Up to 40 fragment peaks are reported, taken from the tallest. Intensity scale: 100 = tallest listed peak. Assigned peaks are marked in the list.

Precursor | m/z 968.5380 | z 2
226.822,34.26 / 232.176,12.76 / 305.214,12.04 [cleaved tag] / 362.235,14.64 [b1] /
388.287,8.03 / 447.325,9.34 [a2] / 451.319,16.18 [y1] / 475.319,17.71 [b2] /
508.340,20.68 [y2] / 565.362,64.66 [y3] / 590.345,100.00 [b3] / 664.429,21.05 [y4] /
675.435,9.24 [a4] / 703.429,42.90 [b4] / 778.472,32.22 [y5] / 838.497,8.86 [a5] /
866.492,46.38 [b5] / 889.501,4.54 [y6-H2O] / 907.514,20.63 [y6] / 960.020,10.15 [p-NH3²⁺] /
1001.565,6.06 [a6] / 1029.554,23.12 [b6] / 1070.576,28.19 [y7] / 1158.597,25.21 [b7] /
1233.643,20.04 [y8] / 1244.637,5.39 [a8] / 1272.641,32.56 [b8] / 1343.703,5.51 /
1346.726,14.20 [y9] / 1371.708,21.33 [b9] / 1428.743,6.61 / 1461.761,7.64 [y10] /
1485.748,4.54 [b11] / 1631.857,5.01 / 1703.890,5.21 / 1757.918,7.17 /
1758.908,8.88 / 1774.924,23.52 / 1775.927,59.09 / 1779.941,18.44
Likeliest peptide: [TMTpro]-GIDIYYENVGGK[TMTpro] (confidence 0.99)
Formula: C76[13C]14H140N16[15N]4O26
Precursor error: +0.8 ppm
Intensity explained: 77%

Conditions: Enzymatic digestion was performed using trypsin. The instrument in this experiment was Orbitrap Fusion Lumos.